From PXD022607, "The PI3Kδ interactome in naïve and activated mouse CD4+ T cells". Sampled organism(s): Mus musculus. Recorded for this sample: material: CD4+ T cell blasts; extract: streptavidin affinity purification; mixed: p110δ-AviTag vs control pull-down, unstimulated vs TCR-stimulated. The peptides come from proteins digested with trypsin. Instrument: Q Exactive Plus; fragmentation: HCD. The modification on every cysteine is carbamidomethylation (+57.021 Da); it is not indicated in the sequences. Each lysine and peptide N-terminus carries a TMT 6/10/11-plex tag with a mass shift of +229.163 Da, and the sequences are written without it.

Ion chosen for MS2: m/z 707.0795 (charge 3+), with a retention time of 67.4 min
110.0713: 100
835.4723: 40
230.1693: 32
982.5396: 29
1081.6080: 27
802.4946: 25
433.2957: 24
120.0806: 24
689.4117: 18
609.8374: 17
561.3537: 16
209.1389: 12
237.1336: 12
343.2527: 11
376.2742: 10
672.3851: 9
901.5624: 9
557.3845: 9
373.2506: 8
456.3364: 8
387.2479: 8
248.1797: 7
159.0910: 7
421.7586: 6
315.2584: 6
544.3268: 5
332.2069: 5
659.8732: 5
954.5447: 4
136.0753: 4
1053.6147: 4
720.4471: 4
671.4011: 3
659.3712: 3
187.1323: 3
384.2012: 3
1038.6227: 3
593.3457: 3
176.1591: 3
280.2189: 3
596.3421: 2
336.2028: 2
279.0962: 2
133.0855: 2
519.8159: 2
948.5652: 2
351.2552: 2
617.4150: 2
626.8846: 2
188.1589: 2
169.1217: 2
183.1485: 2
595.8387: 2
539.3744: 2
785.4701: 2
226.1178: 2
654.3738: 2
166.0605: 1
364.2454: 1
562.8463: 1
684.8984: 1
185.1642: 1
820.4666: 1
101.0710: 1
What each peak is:
* 101.0710 = imm Q
* 110.0713 = imm H
* 120.0806 = imm F
* 136.0753 = imm Y
* 209.1389 = internal VH-CO
* 230.1693 = tag ion
* 237.1336 = internal VH
* 279.0962 = internal YD
* 315.2584 = a1
* 336.2028 = internal VHV
* 343.2527 = b1
* 376.2742 = y1
* 384.2012 = internal FVH
* 433.2957 = y2
* 456.3364 = b2
* 519.8159 = y7^2
* 539.3744 = b3-H2O
* 544.3268 = y3-NH3
* 557.3845 = b3
* 561.3537 = y3
* 609.8374 = b8^2
* 659.3712 = b9^2
* 659.8732 = b9^2+i
* 671.4011 = y4-H2O
* 672.3851 = y4-NH3
* 689.4117 = y4
* 720.4471 = b4
* 785.4701 = y5-NH3
* 802.4946 = y5
* 835.4723 = b5
* 901.5624 = y6
* 954.5447 = a6
* 982.5396 = b6
* 1038.6227 = y7
* 1053.6147 = a7
* 1081.6080 = b7
Candidate sequences:
- ILTYDFVHVIQQGK: 99%
Mods: only the fixed ones; Precursor error: -3.6 ppm; Explained intensity: 85%; Backbone bonds with an ion: 13 of 13; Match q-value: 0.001; Peptide ends: one end was not made by the enzyme; Order taken from the database: none